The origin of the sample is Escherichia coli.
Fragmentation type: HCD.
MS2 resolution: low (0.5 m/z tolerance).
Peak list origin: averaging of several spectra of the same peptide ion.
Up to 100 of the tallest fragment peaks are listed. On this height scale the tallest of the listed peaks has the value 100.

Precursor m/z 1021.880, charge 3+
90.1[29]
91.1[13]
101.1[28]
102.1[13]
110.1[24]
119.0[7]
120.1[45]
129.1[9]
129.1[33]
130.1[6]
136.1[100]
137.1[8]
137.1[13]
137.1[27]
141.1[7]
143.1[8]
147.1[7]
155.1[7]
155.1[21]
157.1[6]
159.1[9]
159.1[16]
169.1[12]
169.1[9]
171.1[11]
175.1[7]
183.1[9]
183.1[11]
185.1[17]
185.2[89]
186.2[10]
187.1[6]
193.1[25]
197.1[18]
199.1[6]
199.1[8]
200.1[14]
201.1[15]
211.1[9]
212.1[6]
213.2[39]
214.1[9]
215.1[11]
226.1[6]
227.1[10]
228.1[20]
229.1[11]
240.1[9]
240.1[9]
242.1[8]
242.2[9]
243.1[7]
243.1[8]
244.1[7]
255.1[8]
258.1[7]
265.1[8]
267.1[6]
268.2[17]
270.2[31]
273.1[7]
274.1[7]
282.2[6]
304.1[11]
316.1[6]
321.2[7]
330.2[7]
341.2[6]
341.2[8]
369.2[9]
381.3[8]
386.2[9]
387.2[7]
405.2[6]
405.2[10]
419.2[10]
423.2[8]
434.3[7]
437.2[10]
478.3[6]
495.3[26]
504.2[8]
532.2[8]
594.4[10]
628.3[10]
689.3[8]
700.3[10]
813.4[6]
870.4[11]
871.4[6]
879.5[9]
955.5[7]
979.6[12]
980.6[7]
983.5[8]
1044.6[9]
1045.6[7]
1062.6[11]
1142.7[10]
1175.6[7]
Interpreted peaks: 136.1 imm. Y, 185.2 a2, 213.2 b2, 242.2 a3, 270.2 b3, 405.2 a4, 700.3 y6, 1044.6 a10
What it could be:
1. VIGYTDLPGRLPTQ(+0.98)SSQLYGTN(+0.98)LVNLLK(+0.98) (0.10)
2. VIGYTDLPGRLPTQSSQ(+0.98)LYGTN(+0.98)LVNLLK(+0.98) (0.10)
3. VIGYTDLPGRLPTQ(+0.98)SSQLYGTNLVN(+0.98)LLK(+0.98) (0.10)
4. VIGYTDLPGRLPTQSSQLYGTN(+0.98)LVN(+0.98)LLK(+0.98) (0.05)